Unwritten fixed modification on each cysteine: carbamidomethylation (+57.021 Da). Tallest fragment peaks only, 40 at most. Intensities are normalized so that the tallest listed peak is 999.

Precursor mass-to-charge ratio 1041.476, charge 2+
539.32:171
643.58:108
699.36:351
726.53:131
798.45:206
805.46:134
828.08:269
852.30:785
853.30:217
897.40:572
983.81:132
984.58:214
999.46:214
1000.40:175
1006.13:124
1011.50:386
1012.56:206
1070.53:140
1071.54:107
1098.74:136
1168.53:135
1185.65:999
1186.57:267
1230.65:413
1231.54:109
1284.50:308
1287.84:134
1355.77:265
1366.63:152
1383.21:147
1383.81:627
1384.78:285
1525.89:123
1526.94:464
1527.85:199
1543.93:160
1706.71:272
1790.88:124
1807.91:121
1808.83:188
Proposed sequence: RTMGYQDFADVVCYTQK (confidence 99%)
PTMs: only the fixed ones; Elemental formula: C90H136N24O29S2; Theoretical neutral mass: 2080.9346 Da; Matched intensity: 69%; Bonds covered: 9 of 16; Protein match: Complement factor I (CFI, P05156); Position in protein: 202-218; Taxon: Homo sapiens; Measured neutral mass: 2080.937 Da; Residues whose order the peaks leave open: R1-D7, Q16-K17
Ion assignments:
539.32: y4
699.36: y5
798.45: y6
852.30: b7
853.30: b7 13C
897.40: y7
999.46: b8
1070.53: b9
1071.54: b9 13C
1168.53: b10-17
1185.65: b10
1186.57: b10 13C
1230.65: y10
1231.54: y10 13C
1284.50: b11
1355.77: a12
1366.63: b12-17
1383.81: b12
1384.78: b12 13C
1525.89: b13-18
1543.93: b13
1706.71: b14
1790.88: b15-17
1807.91: b15

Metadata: Organism(s): Homo sapiens. The sample: material: blood plasma, immunodepleted of 14 abundant proteins. The enzyme used for digestion was trypsin. The measurements used LTQ Orbitrap Elite as the mass spectrometer and CID for fragmentation. Fragments were measured at unit resolution, so match them within 0.5 m/z.